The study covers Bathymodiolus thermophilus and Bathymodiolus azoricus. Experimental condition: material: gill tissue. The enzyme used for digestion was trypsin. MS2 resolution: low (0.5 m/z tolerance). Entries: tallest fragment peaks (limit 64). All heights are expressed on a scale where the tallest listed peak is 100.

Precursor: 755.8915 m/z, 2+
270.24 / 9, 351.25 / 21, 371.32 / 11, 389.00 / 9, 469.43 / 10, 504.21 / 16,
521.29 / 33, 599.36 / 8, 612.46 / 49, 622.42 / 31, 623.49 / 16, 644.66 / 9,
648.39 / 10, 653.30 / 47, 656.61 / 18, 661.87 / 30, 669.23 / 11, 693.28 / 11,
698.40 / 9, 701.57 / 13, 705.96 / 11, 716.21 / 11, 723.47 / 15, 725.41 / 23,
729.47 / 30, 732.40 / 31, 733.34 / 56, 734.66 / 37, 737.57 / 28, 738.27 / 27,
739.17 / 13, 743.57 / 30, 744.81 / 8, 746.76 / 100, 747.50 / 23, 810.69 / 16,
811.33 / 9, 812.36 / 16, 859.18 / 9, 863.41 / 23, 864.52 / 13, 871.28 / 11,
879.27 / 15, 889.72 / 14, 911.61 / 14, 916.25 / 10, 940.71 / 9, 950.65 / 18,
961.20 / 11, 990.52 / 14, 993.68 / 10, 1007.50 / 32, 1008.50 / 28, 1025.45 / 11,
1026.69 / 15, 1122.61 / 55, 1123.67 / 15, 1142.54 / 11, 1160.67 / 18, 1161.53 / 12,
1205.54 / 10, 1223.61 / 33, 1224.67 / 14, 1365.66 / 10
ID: TSVTDGSLQTGLGFK
Est. probability: 99%
Mods: none
Precursor mass error: +0.6 ppm
Share of listed intensity explained: 46%
Cleavages seen: 9 of 14
Neutral mass: 1509.768 Da
Order not fixed by the main ion series: T1-S2, L8-Q9, G11-L12, G13-K15
Ion assignments:
m/z 351.25: y3
m/z 521.29: y5
m/z 622.42: y6
m/z 863.41: y8
m/z 950.65: y9
m/z 1007.50: y10
m/z 1122.61: y11
m/z 1223.61: y12
m/z 612.46: y12²⁺
m/z 661.87: y13²⁺
m/z 389.00: b4
m/z 504.21: b5
m/z 648.39: b7
m/z 990.52: b10
m/z 1160.67: b12
m/z 270.24: b3-H2O
m/z 371.32: b4-H2O
m/z 1142.54: b12-H2O
m/z 746.76: p-H2O²⁺
m/z 623.49: y6+i
m/z 864.52: y8+i
m/z 1123.67: y11+i
m/z 1161.53: b12+i
m/z 1224.67: y12+i